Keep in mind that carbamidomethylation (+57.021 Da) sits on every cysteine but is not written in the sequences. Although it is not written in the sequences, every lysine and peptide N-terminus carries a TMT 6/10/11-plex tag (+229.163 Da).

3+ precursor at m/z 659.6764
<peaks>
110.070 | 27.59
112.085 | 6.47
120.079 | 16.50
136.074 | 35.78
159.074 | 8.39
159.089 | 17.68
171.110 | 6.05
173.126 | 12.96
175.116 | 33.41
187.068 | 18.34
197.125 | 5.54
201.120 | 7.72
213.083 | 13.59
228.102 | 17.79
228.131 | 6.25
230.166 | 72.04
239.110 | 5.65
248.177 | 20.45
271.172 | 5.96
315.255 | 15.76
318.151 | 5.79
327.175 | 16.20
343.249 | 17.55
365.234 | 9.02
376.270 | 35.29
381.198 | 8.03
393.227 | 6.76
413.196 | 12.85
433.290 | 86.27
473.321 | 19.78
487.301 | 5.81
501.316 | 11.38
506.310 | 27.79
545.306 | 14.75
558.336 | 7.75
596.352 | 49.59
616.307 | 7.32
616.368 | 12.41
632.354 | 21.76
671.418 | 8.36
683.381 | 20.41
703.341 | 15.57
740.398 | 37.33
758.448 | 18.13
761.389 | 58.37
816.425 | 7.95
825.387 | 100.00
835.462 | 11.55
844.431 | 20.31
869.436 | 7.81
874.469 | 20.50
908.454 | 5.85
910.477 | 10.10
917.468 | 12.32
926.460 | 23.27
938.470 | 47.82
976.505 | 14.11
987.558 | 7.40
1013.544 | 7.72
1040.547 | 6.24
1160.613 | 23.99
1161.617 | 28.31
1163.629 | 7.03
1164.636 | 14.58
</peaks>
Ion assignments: 825.387 [b5], 433.290 [y2], 230.166 [intact tag], 761.389 [b5-CH4SO], 596.352 [y3], 938.470 [b6], 740.398 [y5], 136.074 [Y immonium], 376.270 [y1], 506.310 [b2], 926.460 [y7], 874.469 [b6-CH4SO], 683.381 [y4], 910.477 [a6], 365.234 [a1], 869.436 [y6], 987.558 [b7-CH4SO], 393.227 [b1], 908.454 [y7-H2O]
Top candidate: YLM(ox)GDLLGEGSYGK [99%]
Modified residues: oxidation on M3; Theoretical neutral mass: 1976.0331 Da; Mass error: -13.0 ppm; Intensity explained: 52%; Bond coverage: 11 of 13; From protein: Serine/threonine-protein kinase STK11 (Stk11, Q9WTK7); Species: Mus musculus; Precursor neutral mass: 1976.007 Da; Residues the ladder does not order: M3-D5

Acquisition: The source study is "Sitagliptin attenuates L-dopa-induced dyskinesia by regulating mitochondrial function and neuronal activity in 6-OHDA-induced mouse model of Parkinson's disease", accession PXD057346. Source species: Mus musculus. Conditions of this sample: run type: fraction series; material: striatum; mixed conditions: vehicle + L-dopa and sitagliptin + L-dopa; fraction: fraction 03. Digestion was done with trypsin. These are HCD spectra acquired on Orbitrap Exploris 240.